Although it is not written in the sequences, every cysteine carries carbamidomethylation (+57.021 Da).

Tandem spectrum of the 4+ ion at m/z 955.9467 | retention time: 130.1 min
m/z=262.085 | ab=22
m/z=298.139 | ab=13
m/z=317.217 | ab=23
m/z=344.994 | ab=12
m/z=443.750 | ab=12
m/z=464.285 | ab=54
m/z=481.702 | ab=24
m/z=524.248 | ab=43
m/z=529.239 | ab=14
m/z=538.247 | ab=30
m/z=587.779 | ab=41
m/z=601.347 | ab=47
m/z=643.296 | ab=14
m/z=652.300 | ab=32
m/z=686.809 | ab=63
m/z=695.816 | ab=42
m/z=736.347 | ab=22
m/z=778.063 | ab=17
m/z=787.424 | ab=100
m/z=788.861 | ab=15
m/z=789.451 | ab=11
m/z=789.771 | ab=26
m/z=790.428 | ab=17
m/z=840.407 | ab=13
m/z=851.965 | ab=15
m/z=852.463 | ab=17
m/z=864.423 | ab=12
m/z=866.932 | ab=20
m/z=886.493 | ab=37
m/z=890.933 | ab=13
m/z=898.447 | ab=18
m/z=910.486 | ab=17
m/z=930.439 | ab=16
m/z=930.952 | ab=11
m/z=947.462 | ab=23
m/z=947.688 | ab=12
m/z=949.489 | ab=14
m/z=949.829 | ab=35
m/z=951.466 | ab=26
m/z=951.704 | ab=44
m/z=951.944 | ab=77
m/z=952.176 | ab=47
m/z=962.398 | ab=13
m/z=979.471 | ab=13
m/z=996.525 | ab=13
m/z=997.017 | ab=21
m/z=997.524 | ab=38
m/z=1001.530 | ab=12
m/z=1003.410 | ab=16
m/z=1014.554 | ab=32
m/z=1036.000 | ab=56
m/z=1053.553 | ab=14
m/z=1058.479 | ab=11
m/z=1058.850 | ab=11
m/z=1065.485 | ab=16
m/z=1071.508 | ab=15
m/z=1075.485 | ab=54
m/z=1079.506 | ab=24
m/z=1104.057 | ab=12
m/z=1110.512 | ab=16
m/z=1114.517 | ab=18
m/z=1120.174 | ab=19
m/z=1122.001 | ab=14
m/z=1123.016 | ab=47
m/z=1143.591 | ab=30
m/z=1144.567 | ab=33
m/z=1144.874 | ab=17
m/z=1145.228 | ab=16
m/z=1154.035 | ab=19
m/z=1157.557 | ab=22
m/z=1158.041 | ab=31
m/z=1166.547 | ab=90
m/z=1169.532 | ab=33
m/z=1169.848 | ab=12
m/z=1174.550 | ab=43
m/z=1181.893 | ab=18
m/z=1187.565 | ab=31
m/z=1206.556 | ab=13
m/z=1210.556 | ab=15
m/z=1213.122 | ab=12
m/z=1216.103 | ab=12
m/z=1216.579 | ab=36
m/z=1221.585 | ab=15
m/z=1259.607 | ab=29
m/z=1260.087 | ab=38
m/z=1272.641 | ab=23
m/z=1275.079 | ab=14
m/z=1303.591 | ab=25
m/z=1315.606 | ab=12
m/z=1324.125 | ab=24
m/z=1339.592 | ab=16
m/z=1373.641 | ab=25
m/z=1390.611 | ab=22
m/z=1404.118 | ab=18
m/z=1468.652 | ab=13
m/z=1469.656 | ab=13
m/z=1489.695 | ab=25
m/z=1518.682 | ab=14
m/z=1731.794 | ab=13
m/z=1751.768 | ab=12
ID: CTQEEARSLVESVSSSPNKESNEEEQVWHFLGK
How sure: high
Alternatives: n/a
Molecular formula: C161H250N46O60S | Precursor mass error: -1.8 ppm | Explained intensity: 59% | Cleavages seen: 23 of 32 | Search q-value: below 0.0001 | Residues whose order the peaks leave open: C1-T2, E4-S8, P17-N18, E20-N22, G32-K33
Annotated peaks:
787.42 y6
1166.55 y20++
686.81 b12-H2O++
1036.00 y17++
464.29 y4
1075.49 b9
601.35 y5
1123.02 y19++
951.70 parent-NH3++++
1174.55 b10
695.82 b12++
587.78 b10++
997.52 y8-NH3
886.49 y7
1144.57 y30+++
652.30 b11++
1014.55 y8
1158.04 y20-NH3++
538.25 b9++
1143.59 y9
1259.61 y22++
1373.64 y24++
1303.59 b11
1489.70 b13
481.70 b8++
1324.13 y23++
1079.51 y18++
317.22 y3
1272.64 y10
262.09 b2
1390.61 b12
1157.56 y20-H2O++
736.35 b13-H2O++
1114.52 y19-NH3++
1404.12 b25++
930.44 y15++
1339.59 b24++
1210.56 b22++
788.86 b14++
1275.08 b23++
643.30 b11-H2O++
529.24 b9-H2O++
1731.79 y14
962.40 b8
1206.56 b31+++
1315.61 y23-NH3++
443.75 y7++

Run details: The study covers Homo sapiens and Mus musculus. For digestion, trypsin was used. MS instrument: Q Exactive.